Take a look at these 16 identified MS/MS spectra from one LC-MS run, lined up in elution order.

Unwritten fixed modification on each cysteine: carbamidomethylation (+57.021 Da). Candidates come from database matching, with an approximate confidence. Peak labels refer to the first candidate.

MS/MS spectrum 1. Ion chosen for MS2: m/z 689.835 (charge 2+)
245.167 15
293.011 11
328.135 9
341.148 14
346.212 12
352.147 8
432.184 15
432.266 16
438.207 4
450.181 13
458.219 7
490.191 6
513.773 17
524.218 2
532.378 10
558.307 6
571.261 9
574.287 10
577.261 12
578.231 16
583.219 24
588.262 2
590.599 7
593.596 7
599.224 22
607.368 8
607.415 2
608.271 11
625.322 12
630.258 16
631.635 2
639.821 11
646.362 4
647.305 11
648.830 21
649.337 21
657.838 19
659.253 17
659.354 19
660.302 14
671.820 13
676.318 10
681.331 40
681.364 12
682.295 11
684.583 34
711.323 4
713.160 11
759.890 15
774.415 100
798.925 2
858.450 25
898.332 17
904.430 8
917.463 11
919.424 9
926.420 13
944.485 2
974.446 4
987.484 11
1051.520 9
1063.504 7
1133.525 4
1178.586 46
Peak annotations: 774.415 = y8 | 1178.586 = y11 | 681.331 = p-NH3++ | 657.838 = p-CH4SO++ | 432.266 = y4 | 625.322 = y12++ | 904.430 = y9-NH3 | 458.219 = b4 | 1133.525 = b11 | 646.362 = y6
Candidates, best first: {"EAKEM(+15.99)GADVVSAR": "99%"}
Chemical formula: C55H95N17O22S; Monoisotopic mass: 1377.6558 Da; Matched intensity: 29%; Cleavages seen: 7 of 12; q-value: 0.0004

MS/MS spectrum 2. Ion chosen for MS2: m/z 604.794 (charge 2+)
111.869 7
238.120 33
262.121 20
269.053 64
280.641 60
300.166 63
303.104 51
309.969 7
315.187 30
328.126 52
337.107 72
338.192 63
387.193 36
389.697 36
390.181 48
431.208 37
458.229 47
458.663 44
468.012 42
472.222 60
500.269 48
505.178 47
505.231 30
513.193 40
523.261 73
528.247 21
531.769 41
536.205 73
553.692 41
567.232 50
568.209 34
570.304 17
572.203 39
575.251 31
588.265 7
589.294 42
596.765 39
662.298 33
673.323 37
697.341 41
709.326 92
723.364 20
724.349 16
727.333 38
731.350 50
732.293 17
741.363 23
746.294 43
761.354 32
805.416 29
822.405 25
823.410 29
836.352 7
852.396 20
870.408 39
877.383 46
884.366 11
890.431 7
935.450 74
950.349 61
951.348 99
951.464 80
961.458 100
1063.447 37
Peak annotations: 709.326 = y6 | 951.464 = y8 | 523.261 = y4 | 500.269 = b4 | 531.769 = y9-NH3++ | 387.193 = b3 | 822.405 = y7
Candidates, best first: {"EKEIADQYGR": "90%"}
Chemical formula: C51H81N15O19; Monoisotopic mass: 1207.5833 Da; Matched intensity: 15%; Cleavages seen: 4 of 9; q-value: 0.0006

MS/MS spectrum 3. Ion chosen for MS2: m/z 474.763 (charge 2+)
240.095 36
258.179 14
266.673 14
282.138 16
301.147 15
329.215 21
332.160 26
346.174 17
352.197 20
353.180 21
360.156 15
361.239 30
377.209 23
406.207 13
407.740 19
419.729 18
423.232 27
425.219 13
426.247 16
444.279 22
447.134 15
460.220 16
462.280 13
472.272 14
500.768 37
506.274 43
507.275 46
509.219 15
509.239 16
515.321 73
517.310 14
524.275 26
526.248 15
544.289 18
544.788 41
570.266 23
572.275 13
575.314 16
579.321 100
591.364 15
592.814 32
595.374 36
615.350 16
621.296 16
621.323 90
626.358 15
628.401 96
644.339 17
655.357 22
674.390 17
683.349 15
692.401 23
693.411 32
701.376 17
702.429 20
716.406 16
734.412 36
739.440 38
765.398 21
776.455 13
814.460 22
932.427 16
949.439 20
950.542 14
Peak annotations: 579.321 = y5 | 628.401 = y6-CH4SO | 515.321 = y5-CH4SO | 240.095 = b2-NH3 | 361.239 = y3 | 423.232 = b4-H2O | 570.266 = b5-H2O | 692.401 = y6 | 444.279 = y4-CH4SO | 353.180 = b3-NH3 | 352.197 = b3-H2O | 674.390 = y6-H2O | 701.376 = b6 | 460.220 = int. QLAM(+15.99) | 683.349 = b6-H2O
Candidates, best first: {"QQLAM(+15.99)LTK": "99%"}
Chemical formula: C40H73N11O13S; Monoisotopic mass: 947.5110 Da; Matched intensity: 33%; Cleavages seen: 4 of 7; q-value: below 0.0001

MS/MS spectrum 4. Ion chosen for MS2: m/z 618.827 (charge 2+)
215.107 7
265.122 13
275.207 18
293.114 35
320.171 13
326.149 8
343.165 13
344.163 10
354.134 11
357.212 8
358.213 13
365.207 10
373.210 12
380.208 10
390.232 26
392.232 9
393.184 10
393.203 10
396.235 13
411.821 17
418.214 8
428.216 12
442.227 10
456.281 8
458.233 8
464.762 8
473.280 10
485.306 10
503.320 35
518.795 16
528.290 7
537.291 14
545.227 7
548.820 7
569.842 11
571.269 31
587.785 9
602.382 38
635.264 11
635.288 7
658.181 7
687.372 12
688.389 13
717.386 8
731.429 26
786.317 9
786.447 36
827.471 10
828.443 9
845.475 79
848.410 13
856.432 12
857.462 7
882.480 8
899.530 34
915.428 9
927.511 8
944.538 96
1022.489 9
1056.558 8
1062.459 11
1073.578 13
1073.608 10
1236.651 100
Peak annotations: 944.538 = y8 | 845.475 = y7 | 602.382 = y5 | 293.114 = b2 | 503.320 = y4 | 731.429 = y6 | 390.232 = y3 | 275.207 = y2 | 537.291 = y9++ | 265.122 = a2 | 1073.578 = y9 | 373.210 = y3-NH3 | 635.264 = b5 | 827.471 = y7-H2O | 442.227 = int. VNEV | 485.306 = y4-H2O | 828.443 = y7-NH3 | 1056.558 = y9-NH3 | 456.281 = int. VIDK | 357.212 = y6-H2O++ | 927.511 = y8-NH3 | 528.290 = y9-H2O++
Candidates, best first: {"YEVNEVIDKK": "99%"}
Chemical formula: C55H89N13O19; Monoisotopic mass: 1235.6398 Da; Matched intensity: 46%; Cleavages seen: 8 of 9; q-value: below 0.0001

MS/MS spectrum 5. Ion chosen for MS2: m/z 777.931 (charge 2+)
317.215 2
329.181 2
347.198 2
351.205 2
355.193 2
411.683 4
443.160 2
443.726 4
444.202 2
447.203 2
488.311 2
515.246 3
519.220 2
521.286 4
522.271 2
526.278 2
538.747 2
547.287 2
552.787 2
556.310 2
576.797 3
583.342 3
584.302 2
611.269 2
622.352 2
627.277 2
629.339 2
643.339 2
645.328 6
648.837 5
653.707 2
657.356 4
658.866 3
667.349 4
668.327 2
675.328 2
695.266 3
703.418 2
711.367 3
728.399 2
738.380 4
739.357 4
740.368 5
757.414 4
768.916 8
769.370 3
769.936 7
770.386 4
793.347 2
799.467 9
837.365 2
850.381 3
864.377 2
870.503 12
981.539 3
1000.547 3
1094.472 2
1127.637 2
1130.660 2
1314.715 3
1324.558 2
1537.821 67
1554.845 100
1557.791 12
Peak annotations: 1554.845 = p | 870.503 = y9 | 799.467 = y8 | 768.916 = p-H2O++ | 648.837 = y13-NH3++ | 739.357 = b7-NH3 | 738.380 = b7-H2O | 657.356 = y13++ | 981.539 = y10-H2O | 317.215 = y3 | 1127.637 = y11 | 584.302 = b11++ | 556.310 = b5 | 668.327 = b6-NH3
Candidates, best first: {"QLGEKEAPSQVAGLK": "99%"}
Chemical formula: C67H115N19O23; Monoisotopic mass: 1553.8413 Da; Matched intensity: 44%; Cleavages seen: 7 of 14; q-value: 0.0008

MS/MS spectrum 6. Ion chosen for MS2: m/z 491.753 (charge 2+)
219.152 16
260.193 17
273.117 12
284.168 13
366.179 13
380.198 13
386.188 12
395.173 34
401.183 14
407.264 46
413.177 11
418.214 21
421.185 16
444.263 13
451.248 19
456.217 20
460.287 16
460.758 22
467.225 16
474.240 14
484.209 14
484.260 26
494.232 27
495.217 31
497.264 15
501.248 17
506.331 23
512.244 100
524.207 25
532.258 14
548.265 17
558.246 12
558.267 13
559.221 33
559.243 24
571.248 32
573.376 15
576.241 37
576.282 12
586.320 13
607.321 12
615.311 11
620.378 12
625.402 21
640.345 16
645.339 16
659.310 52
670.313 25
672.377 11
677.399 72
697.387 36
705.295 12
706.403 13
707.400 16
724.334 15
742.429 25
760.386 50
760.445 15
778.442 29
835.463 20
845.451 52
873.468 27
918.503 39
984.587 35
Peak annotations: 512.244 = b6-CH4SO | 677.399 = y6 | 659.310 = b7-CH4SO | 407.264 = y3 | 576.241 = b6 | 559.221 = b6-NH3 | 778.442 = y7 | 506.331 = y4 | 835.463 = y8 | 260.193 = y2 | 620.378 = y5 | 705.295 = b7-H2O | 273.117 = int. TGN | 413.177 = b5-CH4SO
Candidates, best first: {"M(+15.99)GTGNVFIK": "99%"}
Chemical formula: C43H71N11O13S; Monoisotopic mass: 981.4954 Da; Matched intensity: 32%; Cleavages seen: 7 of 8; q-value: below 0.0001

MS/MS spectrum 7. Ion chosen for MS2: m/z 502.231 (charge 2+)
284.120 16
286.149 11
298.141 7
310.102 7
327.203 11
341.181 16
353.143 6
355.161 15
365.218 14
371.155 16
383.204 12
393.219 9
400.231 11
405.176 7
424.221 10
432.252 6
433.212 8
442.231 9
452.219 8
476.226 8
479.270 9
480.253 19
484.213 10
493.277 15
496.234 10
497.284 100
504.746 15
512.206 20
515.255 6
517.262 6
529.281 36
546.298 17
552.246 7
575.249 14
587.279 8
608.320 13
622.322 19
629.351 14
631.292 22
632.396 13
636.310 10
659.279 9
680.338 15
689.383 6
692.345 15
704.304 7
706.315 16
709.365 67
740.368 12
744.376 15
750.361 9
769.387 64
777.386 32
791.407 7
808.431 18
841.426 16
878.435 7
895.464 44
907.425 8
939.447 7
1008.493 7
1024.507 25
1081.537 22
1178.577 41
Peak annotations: 769.387 = y6 | 622.322 = y5 | 493.277 = y4 | 575.249 = b5-CH4SO | 365.218 = y3
Candidates, best first: {"SM(+15.99)FEQFAK": "90%"}
Chemical formula: C45H66N10O14S; Monoisotopic mass: 1002.4481 Da; Matched intensity: 12%; Cleavages seen: 4 of 7; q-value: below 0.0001
Further peaks fit a co-eluting peptide: NLVPGESVYNEKR [z=3] - 327.203 = b3 | 546.298 = y4 | 709.365 = y5 | 808.431 = y6 | 895.464 = y7 | 1024.507 = y8 | 1178.577 = y10

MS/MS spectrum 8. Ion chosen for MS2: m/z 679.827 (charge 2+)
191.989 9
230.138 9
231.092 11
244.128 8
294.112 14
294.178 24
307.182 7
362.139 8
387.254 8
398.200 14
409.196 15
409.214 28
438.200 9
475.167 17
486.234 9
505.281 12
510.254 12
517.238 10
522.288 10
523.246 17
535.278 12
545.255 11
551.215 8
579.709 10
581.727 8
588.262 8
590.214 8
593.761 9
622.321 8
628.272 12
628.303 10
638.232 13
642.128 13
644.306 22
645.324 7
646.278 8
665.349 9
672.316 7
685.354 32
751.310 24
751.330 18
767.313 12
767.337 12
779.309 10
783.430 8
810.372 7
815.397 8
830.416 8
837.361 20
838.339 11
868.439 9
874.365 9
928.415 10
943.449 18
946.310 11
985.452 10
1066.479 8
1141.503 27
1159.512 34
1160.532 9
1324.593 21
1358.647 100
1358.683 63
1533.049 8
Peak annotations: 1358.647 = p | 1159.512 = y9 | 685.354 = y5 | 1141.503 = y9-H2O | 294.178 = y2 | 644.306 = y10++ | 837.361 = b7 | 475.167 = int. SEEE | 398.200 = b4-H2O | 545.255 = b5 | 522.288 = y4
Candidates, best first: {"AKSEEEYIDFK": "99%"}
Chemical formula: C61H91N13O22; Monoisotopic mass: 1357.6402 Da; Matched intensity: 33%; Cleavages seen: 6 of 10; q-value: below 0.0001

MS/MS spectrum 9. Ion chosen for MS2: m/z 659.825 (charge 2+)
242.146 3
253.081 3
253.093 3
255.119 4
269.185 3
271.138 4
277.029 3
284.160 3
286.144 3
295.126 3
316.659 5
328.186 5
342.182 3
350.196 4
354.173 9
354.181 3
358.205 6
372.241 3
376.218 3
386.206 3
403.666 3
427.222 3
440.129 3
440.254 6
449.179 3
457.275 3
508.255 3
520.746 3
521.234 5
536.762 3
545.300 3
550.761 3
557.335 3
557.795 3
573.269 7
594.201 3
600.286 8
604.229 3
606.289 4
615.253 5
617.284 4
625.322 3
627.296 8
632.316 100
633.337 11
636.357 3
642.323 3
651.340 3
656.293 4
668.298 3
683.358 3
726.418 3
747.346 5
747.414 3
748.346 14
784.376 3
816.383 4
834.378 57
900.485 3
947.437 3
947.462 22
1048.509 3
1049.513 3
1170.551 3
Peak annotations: 632.316 = y5 | 834.378 = y7 | 947.462 = y8 | 573.269 = y10-NH3++ | 358.205 = y3-NH3 | 747.346 = y6 | 271.138 = b3 | 1049.513 = y9 13C | 784.376 = b8 | 354.181 = b4-H2O | 1048.509 = y9 | 386.206 = int. GNTL
Candidates, best first: {"VGNTLSDPCSLR": "99%"}
Chemical formula: C53H91N17O20S; Monoisotopic mass: 1317.6347 Da; Matched intensity: 52%; Cleavages seen: 6 of 11; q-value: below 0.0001

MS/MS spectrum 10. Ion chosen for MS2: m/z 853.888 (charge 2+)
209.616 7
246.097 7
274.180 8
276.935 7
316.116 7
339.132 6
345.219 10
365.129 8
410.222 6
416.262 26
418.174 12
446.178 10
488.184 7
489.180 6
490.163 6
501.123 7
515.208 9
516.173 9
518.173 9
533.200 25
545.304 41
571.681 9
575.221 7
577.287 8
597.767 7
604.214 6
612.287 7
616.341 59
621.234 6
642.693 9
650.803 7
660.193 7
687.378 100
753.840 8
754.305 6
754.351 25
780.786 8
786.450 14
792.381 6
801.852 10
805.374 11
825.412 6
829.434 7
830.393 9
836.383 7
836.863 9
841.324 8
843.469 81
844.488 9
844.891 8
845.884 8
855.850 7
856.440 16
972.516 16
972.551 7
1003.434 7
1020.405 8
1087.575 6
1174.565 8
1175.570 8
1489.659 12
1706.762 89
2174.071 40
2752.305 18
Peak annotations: 687.378 = y7 | 1706.762 = p | 843.469 = y9 | 616.341 = y6 | 545.304 = y5 | 416.262 = y4 | 533.200 = b5 | 972.516 = y10 | 786.450 = y8 | 1489.659 = y15-NH3 | 418.174 = a4 | 345.219 = y3 | 446.178 = b4 | 516.173 = b5-NH3 | 1175.570 = y12 13C | 753.840 = y15++ | 844.891 = p-H2O++ | 1174.565 = y12 | 1020.405 = b10
Candidates, best first: {"AEMNSSDEGVAAEAAVR": "99%"}
Chemical formula: C67H111N21O29S; Monoisotopic mass: 1705.7577 Da; Matched intensity: 57%; Cleavages seen: 11 of 16; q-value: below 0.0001

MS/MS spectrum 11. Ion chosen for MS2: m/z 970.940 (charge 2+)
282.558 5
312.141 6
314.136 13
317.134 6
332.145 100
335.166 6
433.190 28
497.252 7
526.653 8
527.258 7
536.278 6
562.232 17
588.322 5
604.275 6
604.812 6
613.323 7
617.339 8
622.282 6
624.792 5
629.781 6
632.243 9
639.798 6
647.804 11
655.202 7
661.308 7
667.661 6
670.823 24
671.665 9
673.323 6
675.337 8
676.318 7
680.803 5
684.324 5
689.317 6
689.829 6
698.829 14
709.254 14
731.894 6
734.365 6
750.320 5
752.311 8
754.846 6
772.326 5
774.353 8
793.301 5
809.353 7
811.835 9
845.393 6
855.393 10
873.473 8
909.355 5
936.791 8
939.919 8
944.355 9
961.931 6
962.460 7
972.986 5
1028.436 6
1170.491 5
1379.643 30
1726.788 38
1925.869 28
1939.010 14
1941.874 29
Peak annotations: 332.145 = y3 | 1726.788 = y16 | 1379.643 = b13 | 433.190 = y4 | 562.232 = y5 | 314.136 = y3-H2O | 855.393 = y16-NH3++ | 661.308 = y6 | 613.323 = b6 | 845.393 = b16-NH3++ | 754.846 = b14++ | 961.931 = p-H2O++ | 750.320 = y14-NH3++
Candidates, best first: {"DVPLSTENHDTAVETPSE": "90%"}
Chemical formula: C80H125N21O35; Monoisotopic mass: 1939.8647 Da; Matched intensity: 39%; Cleavages seen: 6 of 17; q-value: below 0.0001

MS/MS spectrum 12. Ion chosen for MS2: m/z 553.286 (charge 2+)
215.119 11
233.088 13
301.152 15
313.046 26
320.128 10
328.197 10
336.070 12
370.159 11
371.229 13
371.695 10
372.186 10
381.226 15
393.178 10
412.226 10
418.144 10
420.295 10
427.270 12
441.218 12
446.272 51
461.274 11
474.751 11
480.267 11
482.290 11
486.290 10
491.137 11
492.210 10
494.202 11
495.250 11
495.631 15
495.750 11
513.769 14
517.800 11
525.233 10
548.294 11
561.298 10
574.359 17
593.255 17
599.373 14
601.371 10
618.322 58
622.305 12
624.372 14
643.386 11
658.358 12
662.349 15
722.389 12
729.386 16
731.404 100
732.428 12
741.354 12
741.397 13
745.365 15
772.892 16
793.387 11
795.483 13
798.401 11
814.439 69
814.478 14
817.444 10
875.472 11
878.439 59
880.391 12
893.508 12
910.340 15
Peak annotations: 731.404 = y7 | 814.439 = y8-CH4SO | 878.439 = y8 | 618.322 = y6 | 446.272 = y4 | 301.152 = y6-NH3++ | 561.298 = y5
Candidates, best first: {"NIM(+15.99)LGDLASR": "99%"}
Chemical formula: C45H80N14O16S; Monoisotopic mass: 1104.5597 Da; Matched intensity: 34%; Cleavages seen: 5 of 9; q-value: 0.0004

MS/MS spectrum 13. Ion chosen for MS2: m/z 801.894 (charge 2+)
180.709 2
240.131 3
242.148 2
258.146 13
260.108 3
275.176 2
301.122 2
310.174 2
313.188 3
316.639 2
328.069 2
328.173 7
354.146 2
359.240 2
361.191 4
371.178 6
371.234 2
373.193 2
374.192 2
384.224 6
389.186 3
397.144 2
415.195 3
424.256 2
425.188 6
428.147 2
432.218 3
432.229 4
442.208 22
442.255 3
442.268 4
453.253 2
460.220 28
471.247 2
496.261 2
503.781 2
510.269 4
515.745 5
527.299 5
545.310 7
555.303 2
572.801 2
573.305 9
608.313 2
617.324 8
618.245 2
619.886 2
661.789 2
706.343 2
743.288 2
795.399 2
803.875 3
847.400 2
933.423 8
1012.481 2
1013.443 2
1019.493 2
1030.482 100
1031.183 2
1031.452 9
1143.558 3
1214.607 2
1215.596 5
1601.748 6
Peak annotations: 1030.482 = y9 | 460.220 = b5 | 442.208 = b5-H2O | 258.146 = b3 | 573.305 = b6 | 617.324 = y5 | 933.423 = y8 | 545.310 = a6 | 371.178 = b4-H2O | 515.745 = y9++ | 432.229 = a5 | 361.191 = a4 | 415.195 = y7-NH3++ | 260.108 = int. GMA | 1143.558 = y10 | 389.186 = b4 | 240.131 = b3-H2O | 555.303 = b6-H2O | 1214.607 = y11 | 1013.443 = y9-NH3 | 1012.481 = y9-H2O | 471.247 = y4-NH3 | 359.240 = y3 | 373.193 = int. LGMA
Candidates, best first: {"SLGMAIPSNDEEAIR": "99%"}
Chemical formula: C66H111N19O25S; Monoisotopic mass: 1601.7719 Da; Matched intensity: 68%; Cleavages seen: 7 of 14; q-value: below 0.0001

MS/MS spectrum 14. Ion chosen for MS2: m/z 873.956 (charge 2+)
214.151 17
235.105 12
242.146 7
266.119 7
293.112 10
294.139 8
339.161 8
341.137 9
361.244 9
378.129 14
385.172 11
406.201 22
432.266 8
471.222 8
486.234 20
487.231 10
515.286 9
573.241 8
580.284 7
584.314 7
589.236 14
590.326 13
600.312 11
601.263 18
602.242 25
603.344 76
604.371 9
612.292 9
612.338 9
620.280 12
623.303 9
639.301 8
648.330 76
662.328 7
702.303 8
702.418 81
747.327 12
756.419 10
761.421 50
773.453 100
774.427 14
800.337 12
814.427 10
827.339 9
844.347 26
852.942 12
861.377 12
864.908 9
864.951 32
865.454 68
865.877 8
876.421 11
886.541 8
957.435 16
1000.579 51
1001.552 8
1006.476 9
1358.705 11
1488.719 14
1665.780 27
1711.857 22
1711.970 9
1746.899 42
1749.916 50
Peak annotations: 773.453 = y7 | 702.418 = y6 | 603.344 = y5 | 865.454 = p-NH3++ | 1000.579 = y9 | 1746.899 = p | 864.951 = p-H2O++ | 844.347 = b7-NH3 | 602.242 = b5-NH3 | 486.234 = b4-H2O | 601.263 = b5-H2O | 957.435 = b8-NH3 | 378.129 = int. FDD | 1488.719 = y13-NH3 | 861.377 = b7 | 747.327 = b6 | 1358.705 = y12 | 756.419 = y7-NH3 | 361.244 = y3 | 886.541 = y8 | 471.222 = int. DQNI | 242.146 = b2
Candidates, best first: {"QIFDDQNIAVNQITK": "99%"}
Chemical formula: C76H123N21O26; Monoisotopic mass: 1745.8948 Da; Matched intensity: 52%; Cleavages seen: 8 of 14; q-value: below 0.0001

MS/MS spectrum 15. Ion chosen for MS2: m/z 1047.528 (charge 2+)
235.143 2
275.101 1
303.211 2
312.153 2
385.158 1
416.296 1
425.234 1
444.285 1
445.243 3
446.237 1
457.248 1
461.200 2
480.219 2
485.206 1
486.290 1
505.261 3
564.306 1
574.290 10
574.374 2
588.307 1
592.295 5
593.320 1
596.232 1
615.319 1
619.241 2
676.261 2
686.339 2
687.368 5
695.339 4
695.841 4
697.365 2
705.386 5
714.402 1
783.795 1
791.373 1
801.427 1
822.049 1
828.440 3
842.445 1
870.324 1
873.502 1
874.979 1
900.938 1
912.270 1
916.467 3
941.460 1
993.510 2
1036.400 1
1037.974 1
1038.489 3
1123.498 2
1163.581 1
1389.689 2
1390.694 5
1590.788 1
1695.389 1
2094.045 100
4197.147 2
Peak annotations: 2094.045 = p | 574.290 = b5-H2O | 687.368 = b6-H2O | 592.295 = b5 | 705.386 = b6 | 695.841 = y11++ 13C | 695.339 = y11++ | 505.261 = b4 | 916.467 = y15++ | 1389.689 = y11 | 235.143 = a2 | 686.339 = y11-H2O++ | 303.211 = y2 | 1163.581 = y9 | 416.296 = y3 | 564.306 = a5
Candidates, best first: {"YVIESLPEEMQTEELRK": "90%"}
Chemical formula: C91H148N22O32S; Monoisotopic mass: 2093.0351 Da; Matched intensity: 69%; Cleavages seen: 7 of 16; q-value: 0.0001

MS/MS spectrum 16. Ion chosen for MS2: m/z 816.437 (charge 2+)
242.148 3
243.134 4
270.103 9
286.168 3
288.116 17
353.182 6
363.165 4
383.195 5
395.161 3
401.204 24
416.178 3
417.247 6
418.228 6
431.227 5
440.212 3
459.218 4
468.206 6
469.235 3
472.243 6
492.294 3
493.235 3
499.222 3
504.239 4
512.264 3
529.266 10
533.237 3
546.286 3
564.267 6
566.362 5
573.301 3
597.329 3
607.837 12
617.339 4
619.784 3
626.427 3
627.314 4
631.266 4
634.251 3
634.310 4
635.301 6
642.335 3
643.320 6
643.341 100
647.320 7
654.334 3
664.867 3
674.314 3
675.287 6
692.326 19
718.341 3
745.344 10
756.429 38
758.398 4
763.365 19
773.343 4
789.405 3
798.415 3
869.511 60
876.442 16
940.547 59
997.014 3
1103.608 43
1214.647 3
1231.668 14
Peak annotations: 643.341 = y5 | 869.511 = y7 | 940.547 = y8 | 1103.608 = y9 | 756.429 = y6 | 401.204 = b4 | 763.365 = b7 | 692.326 = b6 | 288.116 = b3 | 876.442 = b8 | 1231.668 = y10 | 529.266 = b5 | 745.344 = b7-H2O | 417.247 = y3 | 383.195 = b4-H2O | 243.134 = int. EL | 363.165 = int. QYA | 242.148 = int. LQ | 674.314 = b6-H2O | 546.286 = y4 | 1214.647 = y10-NH3
Candidates, best first: {"ASELQYAIIPELER": "99%"}
Chemical formula: C73H118N18O24; Monoisotopic mass: 1630.8566 Da; Matched intensity: 72%; Cleavages seen: 9 of 13; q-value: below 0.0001

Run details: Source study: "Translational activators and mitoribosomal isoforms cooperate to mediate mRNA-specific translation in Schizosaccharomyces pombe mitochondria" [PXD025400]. Sample origin: Schizosaccharomyces pombe 927. Anti-cMyc immunoprecipitation from mitochondria (Mg2+), short SDS-PAGE migration, Coomassie staining, in-gel trypsin digestion; nanoElute C18 Aurora column 100 min gradient, timsTOF Pro PASEF DDA, m/z 100-1700. Sample conditions: material: mitochondria; extract: anti-cMyc immunoprecipitate. Digestion enzyme: trypsin. Note that the instrument was timsTOF Pro.